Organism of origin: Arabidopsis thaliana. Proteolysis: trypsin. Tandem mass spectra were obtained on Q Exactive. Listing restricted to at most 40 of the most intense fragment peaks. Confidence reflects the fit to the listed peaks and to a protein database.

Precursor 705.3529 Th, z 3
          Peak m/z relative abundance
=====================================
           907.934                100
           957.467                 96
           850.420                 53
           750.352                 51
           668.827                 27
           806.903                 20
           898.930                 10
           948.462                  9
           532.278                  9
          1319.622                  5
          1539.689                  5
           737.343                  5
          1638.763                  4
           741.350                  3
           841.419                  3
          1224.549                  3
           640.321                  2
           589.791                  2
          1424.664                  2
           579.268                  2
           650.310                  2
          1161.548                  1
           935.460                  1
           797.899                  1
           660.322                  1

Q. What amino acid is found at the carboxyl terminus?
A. Arginine, symbol R.

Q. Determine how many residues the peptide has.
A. 20 residues in total.

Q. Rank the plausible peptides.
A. SLVDSLYGTDRGLSASSETR
P(correct): 0.99

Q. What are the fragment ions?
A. 532.28 [y10++] | 579.27 [y5] | 589.79 [y11++] | 640.32 [y12++] | 650.31 [y6] | 660.32 [y13-NH3++] | 668.83 [y13++] | 737.34 [y7] | 741.35 [y14-H2O++] | 750.35 [y14++] | 797.90 [y15-H2O++] | 806.90 [y15++] | 841.42 [y16-H2O++] | 850.42 [y8] | 898.93 [y17-H2O++] | 907.93 [y17++] | 948.46 [y18-H2O++] | 957.47 [y18++] | 1161.55 [y11-NH3] | 1319.62 [y13-NH3]

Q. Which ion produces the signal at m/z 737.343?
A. m/z 737.343, ion y7, the last 7 residues (SASSETR), charge 1+.

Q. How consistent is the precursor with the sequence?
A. The deviation from the calculated m/z of 705.3502 is +3.8 ppm.

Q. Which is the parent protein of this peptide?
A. Probable plastid-lipid-associated protein 2, chloroplastic (PAP2, O49629), residues 89 to 108 (shared; other genes: 3).

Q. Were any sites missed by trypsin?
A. Missed sites: 1, after R11.